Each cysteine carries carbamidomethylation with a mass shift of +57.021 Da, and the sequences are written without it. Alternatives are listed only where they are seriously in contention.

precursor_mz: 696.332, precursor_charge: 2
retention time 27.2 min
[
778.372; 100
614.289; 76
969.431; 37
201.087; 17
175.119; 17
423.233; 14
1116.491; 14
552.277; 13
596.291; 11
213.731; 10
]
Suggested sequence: AEAARDPEEFTR
Conf.: secure, 99%
Calculated monoisotopic mass: 1390.6477 Da
From protein: Urocanate hydratase (hutU, A0AAJ6ANV2)
Location: 285-296
Order taken from the database: A1-E2, A3-D6, P7-E8
Annotated peaks: y(1) (175.119), y(3) (423.233), y(4) (552.277), y(6) (778.372), y(10)++ (596.291), b(2) (201.087), b(6) (614.289), b(9) (969.431), b(10) (1116.491)

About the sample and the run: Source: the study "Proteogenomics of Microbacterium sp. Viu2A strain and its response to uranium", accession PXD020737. Species sampled: Microbacterium sp. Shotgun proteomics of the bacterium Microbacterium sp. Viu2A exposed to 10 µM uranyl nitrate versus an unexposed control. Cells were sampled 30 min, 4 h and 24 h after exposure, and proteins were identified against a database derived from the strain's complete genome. Recorded for this sample: strain: Viu2A. The enzyme used for digestion was trypsin. Mass spectrometer: Q Exactive HF.